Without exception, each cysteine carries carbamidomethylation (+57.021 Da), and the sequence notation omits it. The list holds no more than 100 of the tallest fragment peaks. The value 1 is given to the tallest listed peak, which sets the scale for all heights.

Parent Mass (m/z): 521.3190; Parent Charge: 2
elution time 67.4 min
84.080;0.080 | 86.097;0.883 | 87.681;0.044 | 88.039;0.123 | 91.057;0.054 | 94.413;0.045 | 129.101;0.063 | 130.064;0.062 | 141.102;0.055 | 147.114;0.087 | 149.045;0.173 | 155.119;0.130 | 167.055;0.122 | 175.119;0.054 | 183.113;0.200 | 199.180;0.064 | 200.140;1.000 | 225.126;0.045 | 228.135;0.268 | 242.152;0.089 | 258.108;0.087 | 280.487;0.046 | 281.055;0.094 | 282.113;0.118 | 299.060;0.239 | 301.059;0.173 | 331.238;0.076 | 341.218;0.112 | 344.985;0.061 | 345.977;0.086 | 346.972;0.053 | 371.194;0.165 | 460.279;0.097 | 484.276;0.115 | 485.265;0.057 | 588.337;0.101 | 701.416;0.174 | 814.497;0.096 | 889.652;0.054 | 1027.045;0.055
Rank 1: NLIIQELAK, 0.99
PTMs: none | Molecular formula: C47H84N12O14 | Intensity explained: 61% | Source protein: Capsular polysaccharide biosynthesis protein (SP_1837, A0A0H2URM1) | Organism: Streptococcus pneumoniae | Precursor neutral mass: 1040.623 Da | Residues whose order the peaks leave open: N1-L2, L7-A8
Matched peaks: 84.080 (Imm-K-NH3); 86.097 (Imm-L/I); 129.101 (y1-H2O); 147.114 (y1); 200.140 (a2); 228.135 (b2); 242.152 (internal IQ); 258.108 (internal QE); 331.238 (y3); 341.218 (b3); 371.194 (internal IQE); 460.279 (y4); 484.276 (internal IIQE); 588.337 (y5); 701.416 (y6); 814.497 (y7)

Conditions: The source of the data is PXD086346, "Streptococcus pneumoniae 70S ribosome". Species: Streptococcus pneumoniae TIGR4. Experimental condition: strain: TIGR4; material: purified 70S ribosome; genotype: wild type; extract: in-gel trypsin digest, three gel slices. The digest was prepared with trypsin. The measurements were made on Q Exactive HF.